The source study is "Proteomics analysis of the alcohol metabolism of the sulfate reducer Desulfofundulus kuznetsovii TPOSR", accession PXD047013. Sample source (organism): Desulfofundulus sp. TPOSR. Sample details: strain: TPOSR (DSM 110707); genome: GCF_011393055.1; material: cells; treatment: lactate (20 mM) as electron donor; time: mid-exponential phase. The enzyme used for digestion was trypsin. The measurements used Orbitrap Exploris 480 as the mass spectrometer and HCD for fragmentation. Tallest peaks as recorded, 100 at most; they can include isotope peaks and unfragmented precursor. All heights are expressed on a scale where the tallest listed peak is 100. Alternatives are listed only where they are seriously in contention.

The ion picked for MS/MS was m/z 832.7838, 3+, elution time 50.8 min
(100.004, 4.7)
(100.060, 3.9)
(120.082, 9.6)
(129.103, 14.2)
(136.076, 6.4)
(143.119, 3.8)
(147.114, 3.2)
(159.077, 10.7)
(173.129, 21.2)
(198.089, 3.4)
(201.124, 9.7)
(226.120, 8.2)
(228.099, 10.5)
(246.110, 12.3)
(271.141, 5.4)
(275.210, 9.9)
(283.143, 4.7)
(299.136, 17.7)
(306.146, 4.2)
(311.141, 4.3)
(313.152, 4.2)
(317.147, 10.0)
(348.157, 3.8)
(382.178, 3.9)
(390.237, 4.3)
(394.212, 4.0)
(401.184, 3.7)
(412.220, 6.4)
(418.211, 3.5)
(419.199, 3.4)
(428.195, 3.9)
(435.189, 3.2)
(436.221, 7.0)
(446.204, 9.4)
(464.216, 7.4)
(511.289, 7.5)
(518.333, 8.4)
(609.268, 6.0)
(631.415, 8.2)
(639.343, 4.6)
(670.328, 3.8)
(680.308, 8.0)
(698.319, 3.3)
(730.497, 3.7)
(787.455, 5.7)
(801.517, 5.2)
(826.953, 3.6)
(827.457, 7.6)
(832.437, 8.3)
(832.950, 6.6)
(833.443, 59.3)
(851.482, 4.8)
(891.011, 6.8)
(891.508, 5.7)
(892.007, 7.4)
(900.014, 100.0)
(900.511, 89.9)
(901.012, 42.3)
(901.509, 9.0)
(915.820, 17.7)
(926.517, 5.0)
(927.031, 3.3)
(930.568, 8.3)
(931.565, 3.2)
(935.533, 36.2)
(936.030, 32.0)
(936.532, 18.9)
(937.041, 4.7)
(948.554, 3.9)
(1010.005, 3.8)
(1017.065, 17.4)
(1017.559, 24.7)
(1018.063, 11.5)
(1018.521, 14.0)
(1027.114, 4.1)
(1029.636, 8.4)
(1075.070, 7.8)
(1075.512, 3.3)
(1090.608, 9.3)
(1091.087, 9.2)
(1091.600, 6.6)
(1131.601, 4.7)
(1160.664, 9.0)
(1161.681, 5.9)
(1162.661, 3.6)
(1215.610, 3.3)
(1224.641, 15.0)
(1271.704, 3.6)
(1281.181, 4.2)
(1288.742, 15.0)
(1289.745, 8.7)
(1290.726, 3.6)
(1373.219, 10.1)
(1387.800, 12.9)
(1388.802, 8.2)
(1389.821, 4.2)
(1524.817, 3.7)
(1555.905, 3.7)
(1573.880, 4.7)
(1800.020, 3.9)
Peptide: TGSAFYAPGASVVQMVEAVLKDKK
P(correct): 0.99
Chemical formula: C112H182N28O34S; Calculated monoisotopic mass: 2495.3094 Da; Matched intensity: 68%; Bond coverage: 18 of 23; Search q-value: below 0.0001; From protein: Malate dehydrogenase (mdh, A0A1M6BJ77); Position in protein: 223-246; Neutral mass: 2495.330 Da; Residues whose order the peaks leave open: T1-G2, G9-A10, S11-V12, Q14-M15, A18-V19
Peak assignments: 120.082 imm F, 129.103 y1-18, 136.076 imm Y, 147.114 y1, 159.077 b2, 226.120 int(APG), 228.099 b3-18, 246.110 b3, 275.210 y2, 299.136 b4-18, 306.146 int(SAF), 311.141 int(FY), 313.152 int(PGAS), 317.147 b4, 382.178 int(AFY), 390.237 y3, 412.220 int(PGASV), 436.221 a5, 446.204 b5-18, 464.216 b5, 511.289 int(PGASVV), 518.333 y4, 609.268 b6-18, 631.415 y5, 680.308 b7-18, 698.319 b7, 787.455 y14^2, 801.517 y7, 851.482 y16^2, 891.011 y17-18^2, 891.508 y17-18^2 isotope, 892.007 y17-18^2 2nd isotope, 900.014 y17^2, 900.511 y17^2 isotope, 901.012 y17^2 2nd isotope, 901.509 y17^2 3rd isotope, 926.517 y18-18^2, 930.568 y8, 931.565 y8 isotope, 935.533 y18^2, 936.030 y18^2 isotope, 936.532 y18^2 2nd isotope, 937.041 y18^2 3rd isotope, 1017.065 y19^2, 1017.559 y19^2 isotope, 1018.063 y19^2 2nd isotope, 1029.636 y9, 1090.608 y20^2, 1271.704 y11-17, 1288.742 y11, 1289.745 y11 isotope, 1387.800 y12, 1388.802 y12 isotope, 1555.905 y14-18